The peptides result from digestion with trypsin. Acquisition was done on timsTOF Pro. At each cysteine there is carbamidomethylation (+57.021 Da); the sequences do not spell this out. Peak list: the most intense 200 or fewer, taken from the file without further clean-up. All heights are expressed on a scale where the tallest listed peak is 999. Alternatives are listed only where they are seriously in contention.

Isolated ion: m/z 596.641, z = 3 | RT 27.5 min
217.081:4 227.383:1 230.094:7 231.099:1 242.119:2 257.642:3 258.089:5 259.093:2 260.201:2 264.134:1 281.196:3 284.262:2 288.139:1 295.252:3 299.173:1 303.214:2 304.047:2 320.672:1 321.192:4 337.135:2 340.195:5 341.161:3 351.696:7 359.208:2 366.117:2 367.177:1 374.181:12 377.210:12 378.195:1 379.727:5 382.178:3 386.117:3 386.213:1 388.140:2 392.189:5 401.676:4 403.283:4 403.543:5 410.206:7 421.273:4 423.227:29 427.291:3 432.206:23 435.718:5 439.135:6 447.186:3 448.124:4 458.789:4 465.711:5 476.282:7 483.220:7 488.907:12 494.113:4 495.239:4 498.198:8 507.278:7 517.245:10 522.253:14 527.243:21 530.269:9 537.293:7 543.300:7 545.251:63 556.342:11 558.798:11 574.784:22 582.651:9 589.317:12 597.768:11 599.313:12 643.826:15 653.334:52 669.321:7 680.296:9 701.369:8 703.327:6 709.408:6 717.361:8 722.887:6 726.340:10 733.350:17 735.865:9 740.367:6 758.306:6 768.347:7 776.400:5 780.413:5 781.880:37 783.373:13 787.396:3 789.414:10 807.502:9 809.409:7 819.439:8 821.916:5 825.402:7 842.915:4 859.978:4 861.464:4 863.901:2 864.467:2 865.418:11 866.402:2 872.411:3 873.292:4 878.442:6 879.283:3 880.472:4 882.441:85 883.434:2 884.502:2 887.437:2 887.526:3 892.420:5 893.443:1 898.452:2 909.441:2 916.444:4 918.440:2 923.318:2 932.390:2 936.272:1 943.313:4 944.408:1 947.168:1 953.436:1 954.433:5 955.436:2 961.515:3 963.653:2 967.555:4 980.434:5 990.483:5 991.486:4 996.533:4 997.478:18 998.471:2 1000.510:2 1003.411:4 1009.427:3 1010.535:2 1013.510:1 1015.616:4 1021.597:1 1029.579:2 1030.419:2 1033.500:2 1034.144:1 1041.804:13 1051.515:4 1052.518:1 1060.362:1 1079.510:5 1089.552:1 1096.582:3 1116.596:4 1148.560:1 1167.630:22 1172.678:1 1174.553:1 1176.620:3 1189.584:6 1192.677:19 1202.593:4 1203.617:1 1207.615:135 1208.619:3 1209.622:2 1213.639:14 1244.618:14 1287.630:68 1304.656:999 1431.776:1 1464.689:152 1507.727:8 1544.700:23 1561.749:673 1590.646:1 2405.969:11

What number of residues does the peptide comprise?
Number of residues: 14.

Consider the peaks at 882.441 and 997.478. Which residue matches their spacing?
gap=115.037; residue=aspartate (D); residue mass=115.027

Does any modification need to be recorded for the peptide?
No modifications to list.

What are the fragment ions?
y3 (432.206), y6 (882.441), y7 (997.478), y9 (1207.615), y10 (1304.656), y11 (1464.689), y11^3 (488.907), y12 (1561.749), y6-NH3 (865.418), y7-NH3 (980.434), y9-H2O (1189.584), y10-NH3 (1287.630), y10-H2O^2 (643.826), y12-NH3 (1544.700), internal PPLD (423.227), internal PPLDFF (717.361), y9 iso1 (1208.619), y9 iso2 (1209.622)

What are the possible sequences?
LLPCPPLDFFRPCR
Confidence in the match: secure, 99%
Close rivals: none in contention